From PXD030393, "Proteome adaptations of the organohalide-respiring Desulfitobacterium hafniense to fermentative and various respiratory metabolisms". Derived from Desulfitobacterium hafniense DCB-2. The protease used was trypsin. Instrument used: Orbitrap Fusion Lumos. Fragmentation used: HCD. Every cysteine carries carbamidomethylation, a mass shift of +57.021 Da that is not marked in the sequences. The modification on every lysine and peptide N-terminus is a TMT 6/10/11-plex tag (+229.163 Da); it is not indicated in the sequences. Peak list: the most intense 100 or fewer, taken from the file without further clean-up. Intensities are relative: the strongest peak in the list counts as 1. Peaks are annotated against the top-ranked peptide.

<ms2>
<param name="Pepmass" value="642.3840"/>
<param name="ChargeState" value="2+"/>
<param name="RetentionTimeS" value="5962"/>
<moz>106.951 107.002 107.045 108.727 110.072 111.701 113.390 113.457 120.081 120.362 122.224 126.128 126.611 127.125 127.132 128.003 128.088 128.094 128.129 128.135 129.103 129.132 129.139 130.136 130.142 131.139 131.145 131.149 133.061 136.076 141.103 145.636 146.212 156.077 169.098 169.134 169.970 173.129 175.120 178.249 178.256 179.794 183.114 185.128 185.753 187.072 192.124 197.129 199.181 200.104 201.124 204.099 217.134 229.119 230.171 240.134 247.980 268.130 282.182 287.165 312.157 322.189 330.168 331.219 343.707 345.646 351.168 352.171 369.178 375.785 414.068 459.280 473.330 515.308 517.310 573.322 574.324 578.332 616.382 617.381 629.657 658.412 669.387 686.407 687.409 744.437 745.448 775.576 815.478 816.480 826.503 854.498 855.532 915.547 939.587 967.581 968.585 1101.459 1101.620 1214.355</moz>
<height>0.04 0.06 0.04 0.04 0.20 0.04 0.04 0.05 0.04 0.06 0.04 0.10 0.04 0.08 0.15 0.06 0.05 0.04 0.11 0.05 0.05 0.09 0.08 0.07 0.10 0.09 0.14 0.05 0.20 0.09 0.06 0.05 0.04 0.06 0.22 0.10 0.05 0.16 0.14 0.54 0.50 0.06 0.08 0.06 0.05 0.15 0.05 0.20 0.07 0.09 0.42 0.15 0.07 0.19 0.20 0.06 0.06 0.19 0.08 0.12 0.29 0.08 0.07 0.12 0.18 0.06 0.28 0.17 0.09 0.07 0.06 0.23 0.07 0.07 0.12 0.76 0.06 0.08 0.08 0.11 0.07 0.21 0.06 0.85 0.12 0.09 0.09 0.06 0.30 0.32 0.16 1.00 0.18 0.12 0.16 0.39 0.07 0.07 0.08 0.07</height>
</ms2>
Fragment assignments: 126.128 = reporter, 127.125 = reporter, 127.132 = reporter, 128.129 = reporter, 128.135 = reporter, 129.132 = reporter, 129.139 = reporter, 130.136 = reporter, 130.142 = reporter, 131.139 = reporter, 131.145 = reporter, 131.149 = reporter, 133.061 = y1, 187.072 = y2-NH3, 204.099 = y2, 230.171 = cleaved tag, 282.182 = internal-LPA, 331.219 = b1, 459.280 = b2, 573.322 = b3, 574.324 = b3 13C, 658.412 = a4, 686.407 = b4, 687.409 = b4 13C, 826.503 = a6, 854.498 = b6, 939.587 = a7, 967.581 = b7, 968.585 = b7 13C
Candidates:
#1 TQNLPALLAN	0.99
Formula: C54[13C]4H99N14[15N]O17 | Calculated mass: 1282.7448 Da | Precursor error: +6.7 ppm | Matched intensity: 43% | Bond coverage: 8 of 9 | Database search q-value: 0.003 | Observed mass: 1282.753 Da